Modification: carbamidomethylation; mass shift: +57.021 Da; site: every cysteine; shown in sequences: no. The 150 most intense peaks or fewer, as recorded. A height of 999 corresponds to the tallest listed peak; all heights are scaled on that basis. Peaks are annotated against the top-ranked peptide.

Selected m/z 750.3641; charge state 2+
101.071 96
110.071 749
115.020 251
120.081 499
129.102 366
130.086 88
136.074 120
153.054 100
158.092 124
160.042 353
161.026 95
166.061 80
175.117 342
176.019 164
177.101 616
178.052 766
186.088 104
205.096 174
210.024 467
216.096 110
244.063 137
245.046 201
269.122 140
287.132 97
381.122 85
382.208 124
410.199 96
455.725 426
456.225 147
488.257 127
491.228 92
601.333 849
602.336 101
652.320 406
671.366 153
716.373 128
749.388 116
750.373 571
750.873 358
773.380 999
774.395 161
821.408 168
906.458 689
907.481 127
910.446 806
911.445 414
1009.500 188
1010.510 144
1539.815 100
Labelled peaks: 175.12 = y1; 488.26 = y5; 601.33 = y6; 716.37 = y7; 773.38 = y8; 910.45 = y9; 455.73 = y9++; 1009.50 = y10; 205.10 = b2; 491.23 = b6; 158.09 = y1-NH3; 177.10 = a2; 216.10 = int(ASG); 287.13 = int(ASGA); 101.07 = imm(Q); 110.07 = imm(H); 120.08 = imm(F); 456.23 = y9++ iso1; 602.34 = y6 iso1; 911.45 = y9 iso1; 1010.51 = y10 iso1
Assignment: GFASGAVHGDLGQGAR (very high, 99%)
PTMs: none
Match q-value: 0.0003
Source protein: RNA helicase (SCO5166, Q9FBJ2)
Organism: Streptomyces coelicolor
Order not fixed by the main ion series: G1-F2, A3-A6, G12-A15

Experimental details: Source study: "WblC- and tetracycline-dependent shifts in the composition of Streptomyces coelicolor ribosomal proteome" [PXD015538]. Taxon: Streptomyces coelicolor A3(2). Sample details: strain: A3(2); material: 70S ribosome fraction; genotype: wild type; treatment: untreated. The digesting enzyme was trypsin. The instrument in this experiment was Q Exactive; ions were fragmented by HCD.